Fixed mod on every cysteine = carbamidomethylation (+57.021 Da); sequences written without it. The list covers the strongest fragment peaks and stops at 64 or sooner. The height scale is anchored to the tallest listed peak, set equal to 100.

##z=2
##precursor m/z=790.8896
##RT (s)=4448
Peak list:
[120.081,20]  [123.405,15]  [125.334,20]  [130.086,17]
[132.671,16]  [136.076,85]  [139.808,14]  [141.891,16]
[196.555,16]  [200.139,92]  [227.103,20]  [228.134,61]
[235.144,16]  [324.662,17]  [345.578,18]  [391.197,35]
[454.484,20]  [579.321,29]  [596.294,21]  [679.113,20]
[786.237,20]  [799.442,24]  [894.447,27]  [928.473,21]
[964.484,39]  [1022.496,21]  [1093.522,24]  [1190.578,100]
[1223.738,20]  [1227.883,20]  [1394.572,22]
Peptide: NLYPEANAEYLQR [0.90]
Modifications: none
Bond coverage: 5 of 12
From protein: STEAP family member 4 (STEAP4, A0A671TTR3)
Residues: 124-136
Organism: Sparus aurata
Peaks accounted for:
y4	579.32
y8	964.48
y9	1093.52
y10	1190.58
b2	228.13
b3	391.20
a2	200.14
internal-PE	227.10
imm. Y	136.08

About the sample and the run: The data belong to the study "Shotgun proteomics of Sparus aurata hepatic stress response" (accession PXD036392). The sample under study is from Sparus aurata. Recorded for this sample: material: liver; trial: overcrowding; time: 54 days. The proteins had been digested by trypsin. Instrument for these spectra: Q Exactive.